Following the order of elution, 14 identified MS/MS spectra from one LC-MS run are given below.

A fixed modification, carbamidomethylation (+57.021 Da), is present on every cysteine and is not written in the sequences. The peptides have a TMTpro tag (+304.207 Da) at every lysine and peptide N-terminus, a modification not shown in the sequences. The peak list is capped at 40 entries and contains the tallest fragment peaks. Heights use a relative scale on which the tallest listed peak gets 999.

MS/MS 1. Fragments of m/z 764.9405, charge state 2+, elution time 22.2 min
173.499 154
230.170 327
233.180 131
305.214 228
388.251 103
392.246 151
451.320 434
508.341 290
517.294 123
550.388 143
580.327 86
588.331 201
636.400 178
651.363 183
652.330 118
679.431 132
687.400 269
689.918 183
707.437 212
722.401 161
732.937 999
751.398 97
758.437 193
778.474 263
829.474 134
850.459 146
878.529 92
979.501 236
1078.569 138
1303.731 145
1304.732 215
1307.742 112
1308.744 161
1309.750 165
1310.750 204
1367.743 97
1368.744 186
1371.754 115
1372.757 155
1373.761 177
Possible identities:
1) SSTAAQEVK, 0.90
Marked peaks: cleaved tag = 305.214 | b(1) = 392.246 | y(1) = 451.320 | y(7)-17^2 = 517.294 | y(2) = 550.388 | b(3) = 580.327 | b(4) = 651.363 | y(3) = 679.431 | b(5) = 722.401 | b(6) = 850.459 | y(5) = 878.529 | b(7) = 979.501 | b(8) = 1078.569

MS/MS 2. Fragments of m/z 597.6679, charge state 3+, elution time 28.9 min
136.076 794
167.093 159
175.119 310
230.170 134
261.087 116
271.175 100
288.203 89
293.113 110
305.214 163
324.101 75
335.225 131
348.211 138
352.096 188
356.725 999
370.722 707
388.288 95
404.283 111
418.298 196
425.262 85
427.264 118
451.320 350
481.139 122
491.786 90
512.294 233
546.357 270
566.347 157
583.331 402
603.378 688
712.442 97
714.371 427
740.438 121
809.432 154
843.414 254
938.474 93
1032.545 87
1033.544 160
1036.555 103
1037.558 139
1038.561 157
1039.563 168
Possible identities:
1) LQGHLENEDK, 0.99
Marked peaks: cleaved tag = 305.214 | b(4)^2 = 370.722 | b(1) = 418.298 | b(5)^2 = 427.264 | y(1) = 451.320 | b(6)^2 = 491.786 | b(2) = 546.357 | y(2) = 566.347 | b(3) = 603.378 | a(4) = 712.442 | b(4) = 740.438 | y(4) = 809.432 | y(5) = 938.474 | y(6)-18 = 1033.544

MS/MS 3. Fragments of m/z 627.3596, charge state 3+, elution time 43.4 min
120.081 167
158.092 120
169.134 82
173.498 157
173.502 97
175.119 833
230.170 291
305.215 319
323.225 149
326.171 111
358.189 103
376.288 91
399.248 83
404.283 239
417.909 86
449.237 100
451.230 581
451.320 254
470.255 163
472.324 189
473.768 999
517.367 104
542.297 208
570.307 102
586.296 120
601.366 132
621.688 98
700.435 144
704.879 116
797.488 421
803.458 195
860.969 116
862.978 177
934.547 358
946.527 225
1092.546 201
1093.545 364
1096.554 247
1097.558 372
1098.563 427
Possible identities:
1) RLEAGDHPVELLAR, 0.90
Marked peaks: y(1)-17 = 158.092 | y(1) = 175.119 | cleaved tag = 305.215 | int PVE = 326.171 | y(7)^2 = 399.248 | y(4) = 472.324 | b(6)^2 = 473.768 | b(7)^2 = 542.297 | y(5) = 601.366 | parent-17^3 = 621.688 | y(6) = 700.435 | b(10)^2 = 704.879 | y(7) = 797.488 | y(8) = 934.547 | b(6) = 946.527

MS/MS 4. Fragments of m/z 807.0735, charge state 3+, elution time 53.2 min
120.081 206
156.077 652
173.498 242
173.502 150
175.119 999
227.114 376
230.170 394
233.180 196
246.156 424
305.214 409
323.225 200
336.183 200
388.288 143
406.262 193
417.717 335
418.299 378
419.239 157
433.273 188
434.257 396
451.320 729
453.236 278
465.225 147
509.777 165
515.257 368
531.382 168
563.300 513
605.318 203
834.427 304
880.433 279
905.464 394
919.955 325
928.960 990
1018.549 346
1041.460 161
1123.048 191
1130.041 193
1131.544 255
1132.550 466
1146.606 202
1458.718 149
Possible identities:
1) EEPPGTFSVIEEERPQDR, 0.90
Marked peaks: Imm-F = 120.081 | y(1) = 175.119 | cleaved tag = 305.214 | y(5)^2 = 336.183 | a(1) = 406.262 | b(1) = 434.257 | y(7)^2 = 465.225 | y(4) = 515.257 | b(2) = 563.300 | y(15)^2 = 880.433 | y(16)-18^2 = 919.955 | y(16)^2 = 928.960 | y(8)-17 = 1041.460 | b(17)^2 = 1123.048

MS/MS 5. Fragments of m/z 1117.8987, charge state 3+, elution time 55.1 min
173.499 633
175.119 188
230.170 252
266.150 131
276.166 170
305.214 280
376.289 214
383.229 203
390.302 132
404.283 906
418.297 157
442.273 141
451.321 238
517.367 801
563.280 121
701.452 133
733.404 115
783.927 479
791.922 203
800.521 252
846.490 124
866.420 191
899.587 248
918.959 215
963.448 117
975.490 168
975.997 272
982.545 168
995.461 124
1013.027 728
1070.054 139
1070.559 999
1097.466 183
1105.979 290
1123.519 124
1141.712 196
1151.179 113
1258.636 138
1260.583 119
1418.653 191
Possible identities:
1) VIPSVVIEPASNHEGEEHQETTTGTETR, 0.90
Marked peaks: y(1) = 175.119 | y(2) = 276.166 | cleaved tag = 305.214 | a(1) = 376.289 | int PSVV = 383.229 | b(1) = 404.283 | b(2) = 517.367 | y(5) = 563.280 | b(4) = 701.452 | b(5) = 800.521 | y(8) = 866.420 | b(6) = 899.587 | y(9) = 995.461 | y(20)-17^2 = 1097.466 | y(20)^2 = 1105.979 | y(10) = 1123.519 | b(8) = 1141.712 | y(11) = 1260.583

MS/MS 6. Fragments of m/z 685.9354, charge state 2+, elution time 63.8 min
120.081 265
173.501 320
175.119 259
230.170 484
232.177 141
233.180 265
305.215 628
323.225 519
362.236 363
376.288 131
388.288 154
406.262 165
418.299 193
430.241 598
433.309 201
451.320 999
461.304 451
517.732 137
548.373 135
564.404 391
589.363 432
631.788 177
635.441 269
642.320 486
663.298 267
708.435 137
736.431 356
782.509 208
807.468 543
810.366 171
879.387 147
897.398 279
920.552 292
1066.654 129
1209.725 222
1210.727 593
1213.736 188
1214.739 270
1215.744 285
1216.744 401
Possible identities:
1) GVQFALK, 0.98
Marked peaks: Imm-F = 120.081 | cleaved tag = 305.215 | b(1) = 362.236 | a(2) = 433.309 | y(1) = 451.320 | b(2) = 461.304 | y(2) = 564.404 | b(3) = 589.363 | y(3) = 635.441 | a(4) = 708.435 | b(4) = 736.431 | y(4) = 782.509 | b(5) = 807.468 | b(6) = 920.552

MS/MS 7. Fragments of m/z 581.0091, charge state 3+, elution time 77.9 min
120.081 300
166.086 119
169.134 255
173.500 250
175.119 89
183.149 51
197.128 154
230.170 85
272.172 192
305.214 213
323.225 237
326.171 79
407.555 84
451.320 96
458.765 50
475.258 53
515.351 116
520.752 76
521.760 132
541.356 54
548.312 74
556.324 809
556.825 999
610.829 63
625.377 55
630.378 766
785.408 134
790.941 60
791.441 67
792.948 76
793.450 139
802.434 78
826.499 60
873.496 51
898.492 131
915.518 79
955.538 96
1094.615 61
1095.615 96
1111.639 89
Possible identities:
1) PLDPVLCTLRPR, 0.90
Marked peaks: int PV-28 = 169.134 | y(1) = 175.119 | int PV = 197.128 | y(2) = 272.172 | cleaved tag = 305.214 | int LDP = 326.171 | b(2) = 515.351 | y(4) = 541.356 | y(9)^2 = 556.324 | y(9)^2 M+1 = 556.825 | y(5)-17 = 625.377 | b(3) = 630.378 | y(6)-17 = 785.408 | y(6) = 802.434 | b(5) = 826.499 | y(7)-17 = 898.492 | y(7) = 915.518 | y(9)-17 = 1094.615 | y(9) = 1111.639

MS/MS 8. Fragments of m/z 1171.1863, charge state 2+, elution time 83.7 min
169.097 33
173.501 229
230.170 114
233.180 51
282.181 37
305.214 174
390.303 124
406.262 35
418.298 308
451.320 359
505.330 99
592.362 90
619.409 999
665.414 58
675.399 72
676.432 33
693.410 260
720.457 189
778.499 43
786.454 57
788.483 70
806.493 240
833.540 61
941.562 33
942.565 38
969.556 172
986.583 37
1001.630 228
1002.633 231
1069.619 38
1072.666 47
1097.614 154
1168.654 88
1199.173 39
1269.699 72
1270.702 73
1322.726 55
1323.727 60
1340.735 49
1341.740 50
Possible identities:
1) ISSTLYQATAPALTPAK, 0.99
Marked peaks: int AP = 169.097 | int PAL = 282.181 | cleaved tag = 305.214 | a(1) = 390.303 | b(1) = 418.298 | y(1) = 451.320 | b(2) = 505.330 | b(3) = 592.362 | y(3) = 619.409 | a(4) = 665.414 | b(4)-18 = 675.399 | b(4) = 693.410 | y(4) = 720.457 | a(5) = 778.499 | b(5)-18 = 788.483 | b(5) = 806.493 | y(5) = 833.540 | a(6) = 941.562 | a(6) M+1 = 942.565 | b(6) = 969.556 | y(7) = 1001.630 | y(7) M+1 = 1002.633 | a(7) = 1069.619 | y(8) = 1072.666 | b(7) = 1097.614 | b(8) = 1168.654 | b(9) = 1269.699 | b(9) M+1 = 1270.702 | b(10)-18 = 1322.726 | b(10)-18 M+1 = 1323.727 | b(10) = 1340.735 | b(10) M+1 = 1341.740

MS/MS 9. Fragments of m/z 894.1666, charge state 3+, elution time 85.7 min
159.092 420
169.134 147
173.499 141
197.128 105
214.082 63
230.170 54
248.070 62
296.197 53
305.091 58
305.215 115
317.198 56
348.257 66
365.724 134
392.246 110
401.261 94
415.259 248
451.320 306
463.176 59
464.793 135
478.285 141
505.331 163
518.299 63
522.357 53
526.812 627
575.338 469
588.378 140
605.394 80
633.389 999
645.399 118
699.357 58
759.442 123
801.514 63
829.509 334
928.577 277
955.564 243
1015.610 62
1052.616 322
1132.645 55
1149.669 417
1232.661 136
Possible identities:
1) SLQPVVSCGWLPPPVNGHK, 0.99
Marked peaks: Imm-W = 159.092 | int PV-28 = 169.134 | int PV = 197.128 | int SC = 248.070 | int PVV = 296.197 | int SCG = 305.091 | cleaved tag = 305.215 | b(1) = 392.246 | y(1) = 451.320 | y(6)^2 = 478.285 | b(2) = 505.331 | y(7)-17^2 = 518.299 | y(7)^2 = 526.812 | y(8)^2 = 575.338 | y(2) = 588.378 | a(3) = 605.394 | b(3) = 633.389 | y(3) = 645.399 | y(4) = 759.442 | a(5) = 801.514 | b(5) = 829.509 | b(6) = 928.577 | y(6) = 955.564 | b(7) = 1015.610 | y(7) = 1052.616 | y(8)-17 = 1132.645 | y(8) = 1149.669 | b(9) = 1232.661

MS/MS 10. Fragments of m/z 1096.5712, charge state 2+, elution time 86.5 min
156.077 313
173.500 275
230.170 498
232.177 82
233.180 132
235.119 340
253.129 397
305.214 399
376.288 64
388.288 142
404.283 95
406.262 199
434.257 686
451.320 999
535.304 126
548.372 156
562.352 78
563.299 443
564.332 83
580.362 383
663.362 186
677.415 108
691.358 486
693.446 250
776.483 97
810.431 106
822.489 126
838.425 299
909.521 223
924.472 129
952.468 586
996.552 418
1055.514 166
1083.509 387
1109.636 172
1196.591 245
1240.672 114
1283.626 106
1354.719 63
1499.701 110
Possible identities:
1) EEQFNMLSSELEK, 0.99
Marked peaks: cleaved tag = 305.214 | a(1) = 406.262 | b(1) = 434.257 | y(1) = 451.320 | a(2) = 535.304 | y(2)-18 = 562.352 | b(2) = 563.299 | y(2) = 580.362 | a(3) = 663.362 | b(3) = 691.358 | y(3) = 693.446 | a(4) = 810.431 | y(4) = 822.489 | b(4) = 838.425 | y(5) = 909.521 | a(5) = 924.472 | b(5) = 952.468 | y(6) = 996.552 | a(6) = 1055.514 | b(6) = 1083.509 | y(7) = 1109.636 | b(7) = 1196.591 | y(8) = 1240.672 | b(8) = 1283.626 | y(9) = 1354.719 | b(10) = 1499.701

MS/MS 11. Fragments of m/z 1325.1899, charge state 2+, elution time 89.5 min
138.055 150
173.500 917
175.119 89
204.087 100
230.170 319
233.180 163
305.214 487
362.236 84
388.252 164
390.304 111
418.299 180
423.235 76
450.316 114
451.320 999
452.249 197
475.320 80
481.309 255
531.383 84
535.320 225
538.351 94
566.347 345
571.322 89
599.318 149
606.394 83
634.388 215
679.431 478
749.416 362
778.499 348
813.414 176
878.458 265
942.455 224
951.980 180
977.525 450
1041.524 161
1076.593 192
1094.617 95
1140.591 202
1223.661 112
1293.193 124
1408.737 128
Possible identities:
1) M(+15.99)FVDEVVTGQECGVVLDK, 0.99
Marked peaks: cleaved tag = 305.214 | y(1) = 451.320 | b(1) = 452.249 | b(2)-64 = 535.320 | y(2) = 566.347 | a(2) = 571.322 | b(2) = 599.318 | b(3)-64 = 634.388 | y(3) = 679.431 | b(4)-64 = 749.416 | y(4) = 778.499 | b(4) = 813.414 | b(5)-64 = 878.458 | b(5) = 942.455 | b(6)-64 = 977.525 | b(6) = 1041.524 | b(7)-64 = 1076.593 | y(7) = 1094.617 | b(7) = 1140.591 | y(8) = 1223.661 | parent-64^2 = 1293.193 | y(10) = 1408.737

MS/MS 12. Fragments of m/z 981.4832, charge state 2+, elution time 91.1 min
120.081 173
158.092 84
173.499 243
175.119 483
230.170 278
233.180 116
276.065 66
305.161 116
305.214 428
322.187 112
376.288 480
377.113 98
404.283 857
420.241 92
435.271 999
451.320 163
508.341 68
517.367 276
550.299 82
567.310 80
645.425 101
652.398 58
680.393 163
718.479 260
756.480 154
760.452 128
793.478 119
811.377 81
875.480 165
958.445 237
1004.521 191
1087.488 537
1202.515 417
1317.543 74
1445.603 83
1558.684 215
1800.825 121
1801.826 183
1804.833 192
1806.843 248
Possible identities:
1) VLQDDEFTCDLFR, 0.99
Marked peaks: Imm-F = 120.081 | y(1)-17 = 158.092 | y(1) = 175.119 | int CD = 276.065 | y(2)-17 = 305.161 | cleaved tag = 305.214 | y(2) = 322.187 | a(1) = 376.288 | int TCD = 377.113 | b(1) = 404.283 | y(3) = 435.271 | b(2) = 517.367 | y(4) = 550.299 | b(3) = 645.425 | b(4) = 760.452 | y(6) = 811.377 | b(5) = 875.480 | y(7) = 958.445 | b(6) = 1004.521 | y(8) = 1087.488 | y(9) = 1202.515 | y(10) = 1317.543 | y(11) = 1445.603 | y(12) = 1558.684

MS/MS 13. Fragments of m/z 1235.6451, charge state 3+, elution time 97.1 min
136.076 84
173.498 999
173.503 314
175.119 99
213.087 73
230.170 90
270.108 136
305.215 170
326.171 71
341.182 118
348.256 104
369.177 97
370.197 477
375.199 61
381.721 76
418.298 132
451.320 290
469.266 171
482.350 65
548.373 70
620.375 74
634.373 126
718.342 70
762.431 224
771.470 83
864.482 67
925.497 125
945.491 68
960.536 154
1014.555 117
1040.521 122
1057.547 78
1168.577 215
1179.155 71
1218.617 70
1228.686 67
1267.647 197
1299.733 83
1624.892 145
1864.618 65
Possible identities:
1) SLEQYDQVPDGVSGTSLPDLATLNEGILLAER, 0.90
Marked peaks: Imm-Y = 136.076 | y(1) = 175.119 | int PDG = 270.108 | cleaved tag = 305.215 | int LPD = 326.171 | int VPDG = 369.177 | y(3) = 375.199 | b(3) = 634.373 | b(4) = 762.431 | y(7) = 771.470 | b(5) = 925.497 | y(9) = 1014.555 | b(6) = 1040.521 | b(7) = 1168.577 | y(11) = 1228.686 | b(8) = 1267.647 | y(12) = 1299.733 | y(15) = 1624.892

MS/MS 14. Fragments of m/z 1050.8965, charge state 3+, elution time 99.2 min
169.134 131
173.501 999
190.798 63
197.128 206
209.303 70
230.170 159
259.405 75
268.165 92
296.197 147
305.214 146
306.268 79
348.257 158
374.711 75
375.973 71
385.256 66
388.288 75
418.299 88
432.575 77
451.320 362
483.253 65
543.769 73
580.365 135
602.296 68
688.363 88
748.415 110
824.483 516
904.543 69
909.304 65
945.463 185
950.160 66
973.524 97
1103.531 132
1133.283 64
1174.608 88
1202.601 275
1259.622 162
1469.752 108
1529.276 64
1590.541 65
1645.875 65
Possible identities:
1) GYYEQTGVGPLPVVLFNGMPFEK, 0.90
Marked peaks: int GPL = 268.165 | int PVV = 296.197 | cleaved tag = 305.214 | y(1) = 451.320 | y(2) = 580.365 | b(3) = 688.363 | y(4) = 824.483 | b(5) = 945.463 | b(7) = 1103.531 | a(8) = 1174.608 | b(8) = 1202.601 | b(9) = 1259.622 | b(11) = 1469.752

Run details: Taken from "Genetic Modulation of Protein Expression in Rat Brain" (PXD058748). Species of origin: Rattus norvegicus. Experimental condition: material: whole brain. Digestion: trypsin. Setup: Orbitrap Fusion, HCD.